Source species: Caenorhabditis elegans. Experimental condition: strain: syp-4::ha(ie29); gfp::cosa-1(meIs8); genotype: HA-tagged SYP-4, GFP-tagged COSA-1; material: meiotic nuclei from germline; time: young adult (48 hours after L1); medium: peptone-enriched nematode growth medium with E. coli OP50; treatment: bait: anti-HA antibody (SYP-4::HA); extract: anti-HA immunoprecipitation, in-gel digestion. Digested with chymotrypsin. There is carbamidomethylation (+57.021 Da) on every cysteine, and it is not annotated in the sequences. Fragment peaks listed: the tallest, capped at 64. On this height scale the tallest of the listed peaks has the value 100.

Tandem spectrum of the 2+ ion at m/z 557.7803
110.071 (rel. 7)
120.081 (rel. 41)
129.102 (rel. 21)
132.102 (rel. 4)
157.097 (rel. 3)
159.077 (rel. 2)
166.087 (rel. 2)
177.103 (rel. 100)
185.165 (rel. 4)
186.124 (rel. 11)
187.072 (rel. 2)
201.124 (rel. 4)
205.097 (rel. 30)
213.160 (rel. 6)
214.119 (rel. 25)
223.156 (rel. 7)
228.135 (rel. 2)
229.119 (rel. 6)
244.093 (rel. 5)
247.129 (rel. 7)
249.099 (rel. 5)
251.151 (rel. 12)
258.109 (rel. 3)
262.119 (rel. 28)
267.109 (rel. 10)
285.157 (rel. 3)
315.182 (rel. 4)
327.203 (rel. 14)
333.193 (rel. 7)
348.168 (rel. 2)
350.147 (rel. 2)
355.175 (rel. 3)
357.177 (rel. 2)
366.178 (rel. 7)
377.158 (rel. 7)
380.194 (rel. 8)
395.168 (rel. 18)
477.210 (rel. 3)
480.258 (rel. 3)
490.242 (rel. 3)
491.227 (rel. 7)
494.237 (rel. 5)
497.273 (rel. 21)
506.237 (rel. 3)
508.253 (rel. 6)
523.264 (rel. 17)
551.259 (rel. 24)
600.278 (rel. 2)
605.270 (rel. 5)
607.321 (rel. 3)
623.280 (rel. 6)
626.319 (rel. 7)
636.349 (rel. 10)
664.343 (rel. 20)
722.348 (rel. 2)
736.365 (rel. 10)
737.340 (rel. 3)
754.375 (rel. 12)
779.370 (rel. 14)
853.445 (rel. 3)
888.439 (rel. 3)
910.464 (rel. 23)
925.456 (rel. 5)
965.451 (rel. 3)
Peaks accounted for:
  132.102 y1
  247.129 y2
  497.273 y4
  626.319 y5
  754.375 y6
  853.445 y7
  910.464 y8
  205.097 b2
  262.119 b3
  229.119 y2-H2O
  736.365 y6-H2O
  600.278 b6-H2O
  737.340 b7-H2O
  965.451 b9-H2O
  177.103 a2
  129.102 internal-GV-CO
  157.097 internal-GV
  223.156 internal-HI-CO
  228.135 internal-VQ
  249.099 internal-EH-H2O
  251.151 internal-HI
  258.109 internal-QE
  267.109 internal-EH
  285.157 internal-GVQ
  357.177 internal-VQE
  366.178 internal-HID
  377.158 internal-QEH-H2O
  380.194 internal-EHI
  395.168 internal-QEH
  494.237 internal-VQEH
  508.253 internal-QEHI
  110.071 immonium H
  120.081 immonium F
Candidate peptides:
#1 GFGVQEHIDL - confident, 99%
Theoretical neutral mass: 1113.5455 Da
Precursor error: +0.5 ppm
Intensity explained: 65%
Bond coverage: 7 of 9
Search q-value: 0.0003
Measured neutral mass: 1113.546 Da
Residues the ladder does not order: G1-F2, H7-I8